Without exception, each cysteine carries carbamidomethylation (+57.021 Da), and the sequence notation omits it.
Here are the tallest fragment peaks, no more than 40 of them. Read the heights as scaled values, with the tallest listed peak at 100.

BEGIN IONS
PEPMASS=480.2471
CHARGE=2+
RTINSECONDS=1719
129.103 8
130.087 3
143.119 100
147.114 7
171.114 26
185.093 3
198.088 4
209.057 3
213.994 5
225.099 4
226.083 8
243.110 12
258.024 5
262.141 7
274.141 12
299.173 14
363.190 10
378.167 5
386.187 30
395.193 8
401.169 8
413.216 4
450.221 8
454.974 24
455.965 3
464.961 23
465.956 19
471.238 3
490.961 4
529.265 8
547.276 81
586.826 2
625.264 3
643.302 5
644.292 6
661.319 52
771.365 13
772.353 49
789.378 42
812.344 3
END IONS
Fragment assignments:
147.114 → y1 +K
262.141 → y2 +D
363.190 → y3 +T
450.221 → y4 +S
547.276 → y5 +P
274.141 → y5++
661.319 → y6 +N
789.378 → y7 +Q
395.193 → y7++
171.114 → b2 +GI
299.173 → b3 +Q
413.216 → b4 +N
129.103 → y1-H2O
130.087 → y1-NH3
529.265 → y5-H2O
643.302 → y6-H2O
644.292 → y6-NH3
771.365 → y7-H2O
772.353 → y7-NH3
386.187 → y7-H2O++
143.119 → a2
471.238 → precursor-H2O++
185.093 → int PS
243.110 → int QN
401.169 → int PSTD
Top candidate: GIQNPSTDK
Confidence: 99%
Alternatives: none found
Modifications: none; Protein: Myosin light chain kinase 2, skeletal/cardiac muscle (MYLK2, Q9H1R3); Location: 11-19; Observed mass: 958.480 Da; Order not fixed by the main ion series: G1-I2

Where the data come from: Sample from Homo sapiens. For these spectra the fragmentation method was HCD.